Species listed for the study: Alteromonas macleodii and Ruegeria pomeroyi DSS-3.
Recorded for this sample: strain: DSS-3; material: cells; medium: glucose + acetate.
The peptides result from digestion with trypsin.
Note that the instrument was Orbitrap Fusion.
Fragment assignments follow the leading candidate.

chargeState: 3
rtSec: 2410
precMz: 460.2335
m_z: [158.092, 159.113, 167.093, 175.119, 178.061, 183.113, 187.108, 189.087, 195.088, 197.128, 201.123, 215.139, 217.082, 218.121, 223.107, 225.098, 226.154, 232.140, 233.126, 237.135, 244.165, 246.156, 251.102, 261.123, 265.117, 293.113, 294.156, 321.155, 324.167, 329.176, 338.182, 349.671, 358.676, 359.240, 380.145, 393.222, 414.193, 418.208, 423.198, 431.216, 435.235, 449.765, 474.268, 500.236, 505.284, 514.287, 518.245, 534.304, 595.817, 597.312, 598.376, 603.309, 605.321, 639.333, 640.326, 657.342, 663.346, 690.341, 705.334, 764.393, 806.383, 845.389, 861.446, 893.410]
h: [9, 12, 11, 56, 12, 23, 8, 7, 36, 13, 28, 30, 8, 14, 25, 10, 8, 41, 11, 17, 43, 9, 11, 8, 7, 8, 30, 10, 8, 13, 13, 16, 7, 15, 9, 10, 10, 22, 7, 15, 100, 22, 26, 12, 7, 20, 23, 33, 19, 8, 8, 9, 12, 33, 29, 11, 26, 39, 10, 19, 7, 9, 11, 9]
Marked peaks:
175.12	y1 +R
338.18	y2 +Y
435.24	y3 +P
218.12	y3²⁺
534.30	y4 +V
663.35	y5 +E
764.39	y6 +T
861.45	y7 +P
195.09	b2 +GH
294.16	b3 +V
431.22	b4 +H
518.25	b5 +S
358.68	b7²⁺ +PT
845.39	b8 +E
423.20	b8²⁺
158.09	y1-NH3
321.16	y2-NH3
418.21	y3-NH3
500.24	b5-H2O
349.67	b7-H2O²⁺
414.19	b8-H2O²⁺
167.09	a2
197.13	internal VP
225.10	internal HS
237.14	internal HV
261.12	internal PY
324.17	internal VHS
Candidates, best first:
- GHVHSPTEVPYR (confident, 99%)
Mods: none | Monoisotopic mass: 1377.6789 Da | Precursor error: -0.2 ppm | Explained intensity: 47% | Cleavages seen: 10 of 11 | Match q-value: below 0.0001 | Source protein: S-methyl-5'-thioadenosine phosphorylase (mtaP, Q5LNZ2) | Position in protein: 58-69 | Precursor neutral mass: 1377.679 Da